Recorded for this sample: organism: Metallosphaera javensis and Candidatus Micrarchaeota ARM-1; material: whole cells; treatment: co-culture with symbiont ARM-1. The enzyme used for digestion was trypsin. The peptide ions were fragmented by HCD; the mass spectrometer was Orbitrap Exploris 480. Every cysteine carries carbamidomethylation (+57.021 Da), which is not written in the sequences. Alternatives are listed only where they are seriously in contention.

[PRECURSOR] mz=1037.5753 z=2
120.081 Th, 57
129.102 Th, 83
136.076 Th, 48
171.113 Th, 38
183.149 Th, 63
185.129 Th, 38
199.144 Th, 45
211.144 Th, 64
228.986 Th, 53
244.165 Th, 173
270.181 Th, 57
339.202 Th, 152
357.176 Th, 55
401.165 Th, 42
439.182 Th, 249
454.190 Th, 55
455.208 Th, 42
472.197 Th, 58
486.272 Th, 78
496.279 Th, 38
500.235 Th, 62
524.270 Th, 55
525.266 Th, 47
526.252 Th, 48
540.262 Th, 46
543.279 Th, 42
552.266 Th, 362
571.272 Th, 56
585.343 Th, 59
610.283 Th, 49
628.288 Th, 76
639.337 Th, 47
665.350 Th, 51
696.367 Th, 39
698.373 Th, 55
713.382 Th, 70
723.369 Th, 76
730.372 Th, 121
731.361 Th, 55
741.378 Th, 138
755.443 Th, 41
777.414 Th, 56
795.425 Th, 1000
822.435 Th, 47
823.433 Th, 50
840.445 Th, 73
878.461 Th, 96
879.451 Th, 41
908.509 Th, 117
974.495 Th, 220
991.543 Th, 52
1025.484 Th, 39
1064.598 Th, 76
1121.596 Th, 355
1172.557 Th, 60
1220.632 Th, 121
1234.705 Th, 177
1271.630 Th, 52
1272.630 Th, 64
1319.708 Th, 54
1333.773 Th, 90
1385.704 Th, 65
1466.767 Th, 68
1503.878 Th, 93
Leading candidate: AGLDDVGLVLGGVIPPEDIPK - 99%
Mods: none
Precursor mass error: +0.1 ppm
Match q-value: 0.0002
Neutral mass: 2073.136 Da
Peak labels:
- 244.165: y2
- 698.373: y6
- 795.425: y7
- 908.509: y8
- 1064.598: y10
- 1234.705: y12
- 1333.773: y13
- 1503.878: y15
- 357.176: b4
- 571.272: b6
- 628.288: b7
- 741.378: b8
- 840.445: b9
- 129.102: y1-H2O
- 777.414: y7-H2O
- 454.190: b5-H2O
- 610.283: b7-H2O
- 723.369: b8-H2O
- 822.435: b9-H2O
- 543.279: a6
- 713.382: a8
- 171.113: int GL
- 183.149: int IP-CO
- 211.144: int IP
- 270.181: int VGL
- 401.165: int GLDD
- 439.182: int PPED
- 552.266: int PPEDI
- 823.433: b9-H2O M+1